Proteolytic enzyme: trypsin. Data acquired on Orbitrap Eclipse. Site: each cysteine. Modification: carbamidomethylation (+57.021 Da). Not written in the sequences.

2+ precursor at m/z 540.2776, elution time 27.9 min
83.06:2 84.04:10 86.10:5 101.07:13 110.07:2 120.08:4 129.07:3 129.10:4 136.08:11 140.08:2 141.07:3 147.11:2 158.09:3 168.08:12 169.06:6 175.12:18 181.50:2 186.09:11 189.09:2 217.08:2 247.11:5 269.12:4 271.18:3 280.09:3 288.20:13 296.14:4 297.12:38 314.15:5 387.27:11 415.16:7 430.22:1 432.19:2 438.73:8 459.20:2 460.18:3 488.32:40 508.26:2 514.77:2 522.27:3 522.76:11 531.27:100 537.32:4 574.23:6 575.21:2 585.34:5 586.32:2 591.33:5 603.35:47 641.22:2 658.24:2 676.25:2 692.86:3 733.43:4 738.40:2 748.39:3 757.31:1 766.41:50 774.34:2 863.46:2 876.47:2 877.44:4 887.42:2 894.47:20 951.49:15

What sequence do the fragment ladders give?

With m/z 540.2776 and charge 2+, the precursor has a neutral mass of 1078.541 Da.

With water plus a proton (19.018) as the starting point, the y ladder from the C-terminus reads:
y1 175.12: +156.10 = R
y2 288.20: +113.08 = L/I
y3 387.27: +99.07 = V
y4 488.32: +101.05 = T
y5 603.35: +115.03 = D
y6 766.41: +163.06 = Y
y7 894.47: +128.06 = Q
y8 951.49: +57.02 = G
Difference between MH+ and the last y ion: 128.06 = Q

The b ladder begins at 1.007 (a proton) and is read from the N-terminus:
b2 186.09: +185.08 = a gap that may be A + N, or G + Q (this step gives no order)
b3 314.15: +128.06 = Q

So the match is QGQYDTVIR, and its mass works out to 1078.541 Da. The steps do not tell L from I, so the letters chosen there are not shown by the ladders.

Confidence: very high, 99%
Fragment assignments: 531.27 [precursor-H2O++]; 766.41 [y(6)+]; 603.35 [y(5)+]; 488.32 [y(4)+]; 297.12 [b(3)-NH3+]; 894.47 [y(7)+]; 175.12 [y(1)+]; 951.49 [y(8)+]; 288.20 [y(2)+]; 101.07 [a(1)+]; 168.08 [b(2)-H2O+]; 186.09 [b(2)+]; 136.08 [immonium Y]; 387.27 [y(3)+]; 84.04 [immonium Q-NH3]; 438.73 [y(7)-H2O++]; 169.06 [b(2)-NH3+]; 574.23 [b(5)-H2O+]; 314.15 [b(3)+]; 585.34 [y(5)-H2O+]; 86.10 [immonium L/I]; 296.14 [b(3)-H2O+]; 877.44 [y(7)-NH3+]; 158.09 [a(2)+]; 748.39 [y(6)-H2O+]; 460.18 [b(4)-NH3+]; 271.18 [y(2)-NH3+]; 217.08 [internal-DT]; 774.34 [b(7)-H2O+]; 887.42 [b(8)-H2O+]; 459.20 [b(4)-H2O+]; 676.25 [b(6)-NH3+]; 876.47 [y(7)-H2O+]; 575.21 [b(5)-NH3+]; 189.09 [internal-DT-CO]; 586.32 [y(5)-NH3+]